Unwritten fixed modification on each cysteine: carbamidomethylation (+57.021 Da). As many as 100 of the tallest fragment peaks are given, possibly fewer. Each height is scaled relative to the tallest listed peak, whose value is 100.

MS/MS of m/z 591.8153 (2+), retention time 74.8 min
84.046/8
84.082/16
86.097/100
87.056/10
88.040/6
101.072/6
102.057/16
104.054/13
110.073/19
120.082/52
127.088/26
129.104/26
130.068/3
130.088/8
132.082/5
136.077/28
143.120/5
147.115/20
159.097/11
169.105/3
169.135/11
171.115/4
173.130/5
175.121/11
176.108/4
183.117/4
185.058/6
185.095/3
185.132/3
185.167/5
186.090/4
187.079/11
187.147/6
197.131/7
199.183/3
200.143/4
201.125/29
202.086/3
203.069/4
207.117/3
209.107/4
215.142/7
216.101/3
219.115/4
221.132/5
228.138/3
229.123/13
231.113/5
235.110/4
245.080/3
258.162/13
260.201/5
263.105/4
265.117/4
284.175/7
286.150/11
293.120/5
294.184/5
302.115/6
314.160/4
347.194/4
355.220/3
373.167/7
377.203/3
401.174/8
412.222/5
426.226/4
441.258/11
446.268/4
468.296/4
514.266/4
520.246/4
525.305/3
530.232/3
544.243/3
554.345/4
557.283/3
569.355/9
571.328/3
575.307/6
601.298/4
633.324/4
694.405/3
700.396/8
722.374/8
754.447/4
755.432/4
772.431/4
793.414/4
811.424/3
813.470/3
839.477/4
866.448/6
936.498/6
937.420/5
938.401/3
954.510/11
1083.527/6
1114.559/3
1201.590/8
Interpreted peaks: 147.115 [y1] | 294.184 [y2] | 441.258 [y3] | 554.345 [y4] | 839.477 [y7] | 954.510 [y8] | 229.123 [b2] | 401.174 [b4] | 129.104 [y1-H2O] | 130.088 [y1-NH3] | 936.498 [y8-H2O] | 201.125 [a2] | 84.046 [immonium E-H2O] | 84.082 [immonium K-NH3] | 86.097 [immonium L/I] | 88.040 [immonium D] | 102.057 [immonium E] | 120.082 [immonium F]
Sequence: VEDGDIIFFK (98%)
Mods: none; Molecular formula: C56H83N11O17; Precursor error: +16.2 ppm; Intensity explained: 41%; Measured neutral mass: 1181.616 Da; Termini: one end was not made by the enzyme; Order taken from the database: V1-E2, D5-I6

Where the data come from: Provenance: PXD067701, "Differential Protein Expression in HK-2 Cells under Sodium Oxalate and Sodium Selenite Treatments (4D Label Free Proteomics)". Sample origin: Homo sapiens. Cleavage enzyme: trypsin. Acquired on Q Exactive with HCD.